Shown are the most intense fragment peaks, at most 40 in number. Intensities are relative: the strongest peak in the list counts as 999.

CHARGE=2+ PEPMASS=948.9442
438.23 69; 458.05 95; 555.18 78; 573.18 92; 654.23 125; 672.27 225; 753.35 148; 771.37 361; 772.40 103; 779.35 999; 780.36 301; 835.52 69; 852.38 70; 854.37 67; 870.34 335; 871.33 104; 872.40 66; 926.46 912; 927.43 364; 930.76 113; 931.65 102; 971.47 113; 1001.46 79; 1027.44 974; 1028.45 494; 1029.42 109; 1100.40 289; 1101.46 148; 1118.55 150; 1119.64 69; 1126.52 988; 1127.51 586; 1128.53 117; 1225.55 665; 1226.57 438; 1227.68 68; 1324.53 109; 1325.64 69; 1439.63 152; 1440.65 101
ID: AGDDVDVVVTFPEDYGAK (good)
Molecular formula: C84H125N19O31
Precursor mass error: -2.7 ppm
Share of listed intensity explained: 92%
Measured neutral mass: 1895.874 Da
Order not shown by the fragments: A1-V5, P12-D14, Y15-K18
Interpreted peaks: 779.35 = y7 | 1126.52 = y10 | 1027.44 = y9 | 926.46 = y8 | 1225.55 = y11 | 1127.51 = y10 iso1 | 1028.45 = y9 iso1 | 1226.57 = y11 iso1 | 927.43 = y8 iso1 | 771.37 = b8 | 870.34 = b9 | 780.36 = y7 iso1 | 1100.40 = b11-18 | 672.27 = b7 | 1439.63 = y13 | 1118.55 = b11 | 753.35 = b8-18 | 1101.46 = b11-18 iso1 | 654.23 = b7-18 | 971.47 = b10 | 1324.53 = y12 | 871.33 = b9 iso1 | 772.40 = b8 iso1 | 1440.65 = y13 iso1 | 458.05 = b5 | 573.18 = b6 | 555.18 = b6-18 | 852.38 = b9-18 | 1325.64 = y12 iso1 | 438.23 = y4 | 1119.64 = b11 iso1

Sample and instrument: The proteins were cleaved with trypsin. Fragmentation was carried out by CID, with LTQ Orbitrap Velos as the instrument. Low-resolution MS/MS; allow 0.5 m/z on fragment masses.